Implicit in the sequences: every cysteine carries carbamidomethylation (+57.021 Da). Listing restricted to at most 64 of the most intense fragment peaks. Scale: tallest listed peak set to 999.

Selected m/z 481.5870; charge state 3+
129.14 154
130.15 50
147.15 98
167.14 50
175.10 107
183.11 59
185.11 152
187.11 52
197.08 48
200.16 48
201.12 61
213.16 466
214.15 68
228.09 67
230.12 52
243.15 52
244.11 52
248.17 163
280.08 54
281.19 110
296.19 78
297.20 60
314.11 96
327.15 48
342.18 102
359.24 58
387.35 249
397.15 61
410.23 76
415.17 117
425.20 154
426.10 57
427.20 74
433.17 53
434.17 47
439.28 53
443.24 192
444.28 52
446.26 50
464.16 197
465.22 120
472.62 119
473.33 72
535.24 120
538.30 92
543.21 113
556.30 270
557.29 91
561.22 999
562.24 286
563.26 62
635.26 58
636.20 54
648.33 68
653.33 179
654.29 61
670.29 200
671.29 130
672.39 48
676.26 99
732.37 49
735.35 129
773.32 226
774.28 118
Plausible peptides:
  KNVTLNPDPSETK (prob. 99%)
Modified residues: none | Matched intensity: 66% | Bonds covered: 10 of 12 | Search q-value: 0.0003 | Species: Homo sapiens | Measured neutral mass: 1441.739 Da
Annotation:
mz,ion
129.14,y1-H2O
147.15,y1
213.16,b4-H2O^2
230.12,y2-H2O
243.15,b2
248.17,y2
281.19,y5^2
314.11,a3
342.18,b3
359.24,y3-H2O
387.35,y7^2
425.20,b4-H2O
426.10,b4-H2O+i
443.24,b4
446.26,y4-H2O
464.16,y4
538.30,b5-H2O
543.21,y5-H2O
556.30,b5
557.29,b5+i
561.22,y5
562.24,y5+i
653.33,b6-NH3
654.29,b6-NH3+i
670.29,b6
676.26,y6
773.32,y7
774.28,y7+i

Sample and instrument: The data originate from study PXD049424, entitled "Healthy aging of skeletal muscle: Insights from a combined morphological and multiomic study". Sample species: Homo sapiens. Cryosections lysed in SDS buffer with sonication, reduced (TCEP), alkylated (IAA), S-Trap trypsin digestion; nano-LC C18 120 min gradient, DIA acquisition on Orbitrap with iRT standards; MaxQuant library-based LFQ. Experimental condition: material: skeletal muscle biopsy; clinical group: healthy (no neuromuscular disorder); extract: whole tissue protein lysate, tryptic digest. The proteins were cleaved with trypsin. The peptide ions were fragmented by HCD; the mass spectrometer was Orbitrap Fusion Lumos. Low-resolution MS/MS; allow 0.5 m/z on fragment masses.